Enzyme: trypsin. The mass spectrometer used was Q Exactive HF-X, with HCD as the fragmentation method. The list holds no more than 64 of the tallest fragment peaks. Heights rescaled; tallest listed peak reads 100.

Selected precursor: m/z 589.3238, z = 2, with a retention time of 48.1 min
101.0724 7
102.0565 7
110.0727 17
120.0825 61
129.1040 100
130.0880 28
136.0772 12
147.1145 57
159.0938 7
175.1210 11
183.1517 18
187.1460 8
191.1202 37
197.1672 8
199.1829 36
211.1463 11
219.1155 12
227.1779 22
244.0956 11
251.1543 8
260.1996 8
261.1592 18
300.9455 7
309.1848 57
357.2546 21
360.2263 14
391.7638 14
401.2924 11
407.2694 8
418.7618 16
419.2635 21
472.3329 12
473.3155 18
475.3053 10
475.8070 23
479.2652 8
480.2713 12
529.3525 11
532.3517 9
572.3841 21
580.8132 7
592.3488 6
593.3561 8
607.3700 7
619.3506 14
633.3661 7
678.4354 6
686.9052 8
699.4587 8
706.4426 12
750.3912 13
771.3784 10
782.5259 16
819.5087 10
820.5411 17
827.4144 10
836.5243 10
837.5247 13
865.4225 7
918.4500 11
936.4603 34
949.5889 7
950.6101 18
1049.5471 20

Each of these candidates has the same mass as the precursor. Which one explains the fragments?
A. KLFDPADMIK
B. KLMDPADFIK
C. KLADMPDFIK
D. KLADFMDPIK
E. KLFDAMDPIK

Choice C, KLADMPDFIK. Count the b and y ions that match: 5 for A, 7 for B, 10 for C, 8 for D and 6 for E.

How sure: 0.99
Peak assignments: 120.0825 [immonium F], 129.1040 [y1-H2O], 130.0880 [y1-NH3], 147.1145 [y1], 260.1996 [y2], 407.2694 [y3], 580.8132 [precursor-NH3++], 619.3506 [y5], 750.3912 [y6], 771.3784 [b7], 865.4225 [y7], 918.4500 [b8], 936.4603 [y8], 1049.5471 [y9]